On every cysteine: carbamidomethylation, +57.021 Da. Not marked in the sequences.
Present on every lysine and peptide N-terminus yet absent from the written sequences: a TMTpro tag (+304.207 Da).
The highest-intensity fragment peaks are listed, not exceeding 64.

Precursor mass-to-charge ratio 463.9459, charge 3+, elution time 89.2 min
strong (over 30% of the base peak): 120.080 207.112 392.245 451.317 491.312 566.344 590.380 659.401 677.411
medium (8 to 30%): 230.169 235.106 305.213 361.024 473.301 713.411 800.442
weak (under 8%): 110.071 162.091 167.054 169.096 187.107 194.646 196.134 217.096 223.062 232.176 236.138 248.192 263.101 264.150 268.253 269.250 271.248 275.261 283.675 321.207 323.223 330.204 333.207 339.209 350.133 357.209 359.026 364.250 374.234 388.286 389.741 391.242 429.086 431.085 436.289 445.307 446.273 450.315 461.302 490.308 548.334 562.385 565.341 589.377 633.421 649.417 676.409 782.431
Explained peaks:
y1 +K: 451.32
y2 +D: 566.34
y2++: 283.68
y3 +F: 713.41
y3++: 357.21
y4 +S: 800.44
b1 +S: 392.25
b2 +V: 491.31
b3 +V: 590.38
b4 +S: 677.41
y2-H2O: 548.33
y4-H2O: 782.43
b2-H2O: 473.30
b4-H2O: 659.40
a1: 364.25
a3: 562.39
a4: 649.42
internal VS-H2O: 169.10
internal VS: 187.11
internal SF-CO: 207.11
internal SF-H2O: 217.10
internal SF: 235.11
internal FD: 263.10
internal SFD: 350.13
imm(F): 120.08
tag ion: 305.21
Sequences that fit:
1. SVVSFDK (0.98)
Modifications: only the fixed ones | Elemental formula: C51[13C]14H106N10[15N]4O18 | Monoisotopic mass: 1388.8161 Da | Share of listed intensity explained: 84% | Cleavages seen: 6 of 6

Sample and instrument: The sample: fraction: 1. Cleavage enzyme: trypsin. These are HCD spectra.